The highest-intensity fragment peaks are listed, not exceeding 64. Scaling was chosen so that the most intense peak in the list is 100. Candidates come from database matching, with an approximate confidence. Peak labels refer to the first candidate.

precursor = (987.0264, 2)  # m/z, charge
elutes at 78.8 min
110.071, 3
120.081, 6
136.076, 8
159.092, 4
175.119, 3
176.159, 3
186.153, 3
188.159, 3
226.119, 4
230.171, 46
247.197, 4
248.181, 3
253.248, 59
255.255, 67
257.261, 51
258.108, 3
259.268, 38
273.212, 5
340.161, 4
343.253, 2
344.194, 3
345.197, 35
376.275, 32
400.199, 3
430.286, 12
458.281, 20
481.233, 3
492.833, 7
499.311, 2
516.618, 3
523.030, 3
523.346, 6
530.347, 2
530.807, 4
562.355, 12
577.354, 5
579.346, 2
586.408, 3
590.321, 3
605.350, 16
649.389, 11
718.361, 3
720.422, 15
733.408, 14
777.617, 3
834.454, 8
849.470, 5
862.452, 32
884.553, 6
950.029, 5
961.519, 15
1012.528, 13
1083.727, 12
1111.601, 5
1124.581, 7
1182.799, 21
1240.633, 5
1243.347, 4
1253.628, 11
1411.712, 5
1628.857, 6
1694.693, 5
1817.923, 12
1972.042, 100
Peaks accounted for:
y1	376.275
y2	562.355
y3	649.389
y4	720.422
y5	849.470
y6	1012.528
y7	1111.601
y8	1240.633
y11	1628.857
b1	345.197
b2	458.281
b3	605.350
b4	733.408
b5	862.452
b6	961.519
b7	1124.581
b8	1253.628
a2	430.286
a3	577.354
a5	834.454
Imm-F	120.081
Imm-Y	136.076
Imm-W	159.092
intact tag	230.171
Call: [TMT6plex]-DIFQEVYEASWK[TMT6plex] [0.99]
Mods: a TMT 6/10/11-plex tag on the N-terminus and a TMT 6/10/11-plex tag on K12 | Chemical formula: C87[13C]8H139N17[15N]2O26 | Calculated monoisotopic mass: 1972.0348 Da | Intensity explained: 42% | Bond coverage: 11 of 11 | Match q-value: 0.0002 | Observed mass: 1972.038 Da | Order not shown by the fragments: none

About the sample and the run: Species of origin: Lathyrus oleraceus subsp. oleraceus. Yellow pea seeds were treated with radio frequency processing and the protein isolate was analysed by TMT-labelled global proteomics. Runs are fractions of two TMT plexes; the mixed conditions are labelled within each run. Peptides were produced with trypsin as the protease. The instrument used was Q Exactive.